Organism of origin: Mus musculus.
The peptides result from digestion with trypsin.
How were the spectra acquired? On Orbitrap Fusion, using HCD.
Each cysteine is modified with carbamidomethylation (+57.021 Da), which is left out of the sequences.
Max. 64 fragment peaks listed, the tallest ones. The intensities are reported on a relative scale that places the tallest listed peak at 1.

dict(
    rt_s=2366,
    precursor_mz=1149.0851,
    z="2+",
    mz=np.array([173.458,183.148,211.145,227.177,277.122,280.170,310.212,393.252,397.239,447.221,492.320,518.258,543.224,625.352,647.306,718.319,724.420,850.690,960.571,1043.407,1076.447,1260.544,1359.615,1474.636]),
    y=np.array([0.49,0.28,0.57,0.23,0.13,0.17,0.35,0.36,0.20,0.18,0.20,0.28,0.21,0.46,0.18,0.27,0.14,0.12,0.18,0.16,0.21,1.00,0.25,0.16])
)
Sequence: LSIPLVSLDVPSGWDAEAGGDAK
Estimated probability: 0.90
Mods: none | Calculated mass: 2296.1587 Da | Bonds covered: 7 of 22 | Protein: YjeF N-terminal domain-containing protein 3 (Yjefn3, F6W8I0) | Species: Mus musculus
Explained peaks: 310.212 is internal-PLV | 393.252 is b4-H2O+ | 447.221 is y5+ | 518.258 is y6+ | 625.352 is internal-PLVSLD | 647.306 is y7+ | 1076.447 is y11+ | 1260.544 is y13+ | 1359.615 is y14+ | 1474.636 is y15+